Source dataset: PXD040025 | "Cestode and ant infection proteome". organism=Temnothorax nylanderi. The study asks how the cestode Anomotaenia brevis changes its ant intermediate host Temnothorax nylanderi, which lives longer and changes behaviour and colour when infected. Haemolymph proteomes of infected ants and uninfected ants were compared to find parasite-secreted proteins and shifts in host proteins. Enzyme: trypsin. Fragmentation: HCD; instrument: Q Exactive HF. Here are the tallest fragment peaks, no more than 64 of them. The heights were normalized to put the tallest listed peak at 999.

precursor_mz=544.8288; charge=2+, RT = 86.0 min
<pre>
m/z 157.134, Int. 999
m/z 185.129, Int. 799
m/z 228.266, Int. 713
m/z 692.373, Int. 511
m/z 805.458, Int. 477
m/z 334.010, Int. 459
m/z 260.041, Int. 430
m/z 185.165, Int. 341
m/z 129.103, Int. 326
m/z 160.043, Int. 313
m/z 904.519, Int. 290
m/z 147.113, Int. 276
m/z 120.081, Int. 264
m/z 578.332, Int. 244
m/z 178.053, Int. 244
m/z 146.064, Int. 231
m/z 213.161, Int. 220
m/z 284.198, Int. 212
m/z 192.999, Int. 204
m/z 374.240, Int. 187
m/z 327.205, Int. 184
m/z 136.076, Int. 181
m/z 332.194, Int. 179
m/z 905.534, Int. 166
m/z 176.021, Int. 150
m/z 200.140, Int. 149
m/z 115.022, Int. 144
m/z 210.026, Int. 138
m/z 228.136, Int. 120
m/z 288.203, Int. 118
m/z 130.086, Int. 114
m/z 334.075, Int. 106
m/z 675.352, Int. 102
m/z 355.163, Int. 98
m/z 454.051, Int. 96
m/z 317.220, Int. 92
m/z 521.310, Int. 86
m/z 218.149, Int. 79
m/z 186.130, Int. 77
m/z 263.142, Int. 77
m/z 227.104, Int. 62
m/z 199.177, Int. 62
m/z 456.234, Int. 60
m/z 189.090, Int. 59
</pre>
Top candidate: AIVLNGFGGLK 0.99
Modified residues: none | Elemental formula: C51H85N13O13 | Theoretical neutral mass: 1087.6390 Da | Precursor mass error: +3.7 ppm | Bonds covered: 8 of 10 | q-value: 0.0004 | From protein: Synaptic vesicle membrane protein VAT-1 homolog-like (LOC112455602, A0A6J1PVY7) | Neutral mass: 1087.643 Da
Peak labels:
<pre>
m/z 157.134, Int. 999 (a(2))
m/z 185.129, Int. 799 (b(2))
m/z 228.266, Int. 713 (none)
m/z 692.373, Int. 511 (y(7))
m/z 805.458, Int. 477 (y(8))
m/z 334.010, Int. 459 (none)
m/z 260.041, Int. 430 (none)
m/z 185.165, Int. 341 (int(IV-CO))
m/z 129.103, Int. 326 (y(1)-H2O)
m/z 160.043, Int. 313 (none)
m/z 904.519, Int. 290 (y(9))
m/z 147.113, Int. 276 (y(1))
m/z 120.081, Int. 264 (imm. F)
m/z 578.332, Int. 244 (y(6))
m/z 178.053, Int. 244 (none)
m/z 146.064, Int. 231 (none)
m/z 213.161, Int. 220 (int(IV))
m/z 284.198, Int. 212 (b(3))
m/z 192.999, Int. 204 (none)
m/z 374.240, Int. 187 (y(4))
m/z 327.205, Int. 184 (int(VLN))
m/z 136.076, Int. 181 (none)
m/z 332.194, Int. 179 (none)
m/z 905.534, Int. 166 (none)
m/z 176.021, Int. 150 (none)
m/z 200.140, Int. 149 (int(LN-CO))
m/z 115.022, Int. 144 (none)
m/z 210.026, Int. 138 (none)
m/z 228.136, Int. 120 (int(LN))
m/z 288.203, Int. 118 (none)
m/z 130.086, Int. 114 (y(1)-NH3)
m/z 334.075, Int. 106 (none)
m/z 675.352, Int. 102 (y(7)-NH3)
m/z 355.163, Int. 98 (none)
m/z 454.051, Int. 96 (none)
m/z 317.220, Int. 92 (y(3))
m/z 521.310, Int. 86 (y(5))
m/z 218.149, Int. 79 (none)
m/z 186.130, Int. 77 (b(2) iso1)
m/z 263.142, Int. 77 (none)
m/z 227.104, Int. 62 (none)
m/z 199.177, Int. 62 (none)
m/z 456.234, Int. 60 (none)
m/z 189.090, Int. 59 (none)
</pre>